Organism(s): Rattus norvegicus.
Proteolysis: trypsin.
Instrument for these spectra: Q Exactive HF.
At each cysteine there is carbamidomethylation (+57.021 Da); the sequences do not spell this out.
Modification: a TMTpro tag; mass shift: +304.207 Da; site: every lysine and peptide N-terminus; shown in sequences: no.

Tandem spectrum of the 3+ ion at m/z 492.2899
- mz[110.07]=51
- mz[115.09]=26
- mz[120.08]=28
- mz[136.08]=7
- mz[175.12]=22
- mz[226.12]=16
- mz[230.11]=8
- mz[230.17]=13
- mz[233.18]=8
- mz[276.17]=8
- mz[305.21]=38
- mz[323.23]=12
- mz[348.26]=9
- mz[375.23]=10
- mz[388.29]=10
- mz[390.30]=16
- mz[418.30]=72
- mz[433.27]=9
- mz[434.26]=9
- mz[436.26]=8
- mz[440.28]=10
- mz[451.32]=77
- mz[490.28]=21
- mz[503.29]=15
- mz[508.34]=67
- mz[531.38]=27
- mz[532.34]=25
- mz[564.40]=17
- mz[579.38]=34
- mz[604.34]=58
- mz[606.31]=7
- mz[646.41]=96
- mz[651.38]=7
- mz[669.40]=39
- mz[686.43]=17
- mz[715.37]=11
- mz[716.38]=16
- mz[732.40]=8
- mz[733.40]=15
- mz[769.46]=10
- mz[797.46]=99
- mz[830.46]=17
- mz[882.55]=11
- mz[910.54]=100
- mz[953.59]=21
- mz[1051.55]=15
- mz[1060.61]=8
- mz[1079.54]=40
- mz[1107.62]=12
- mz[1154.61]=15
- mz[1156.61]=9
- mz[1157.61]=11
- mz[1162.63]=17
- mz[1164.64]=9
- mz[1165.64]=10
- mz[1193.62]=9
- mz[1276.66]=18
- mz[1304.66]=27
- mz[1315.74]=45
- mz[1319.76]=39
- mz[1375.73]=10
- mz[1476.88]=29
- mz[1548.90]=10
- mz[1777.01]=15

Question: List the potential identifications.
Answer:
* LIDPQTQVTR (99%)

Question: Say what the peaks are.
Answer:
646.41 → b3
418.30 → b1
604.34 → y5
305.21 → cleaved tag
531.38 → b2
175.12 → y1
390.30 → a1
503.29 → y4
715.37 → y6-17
375.23 → y3
276.17 → y2
732.40 → y6

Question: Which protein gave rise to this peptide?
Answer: Adaptor protein, phosphotyrosine interacting with PH domain and leucine zipper 1 (Appl1, A0ABK0M7T7), residues 566 to 575.

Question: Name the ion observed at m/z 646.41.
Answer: At m/z 646.41 the ion is b3, which denotes the first 3 residues (LID), charge 1+.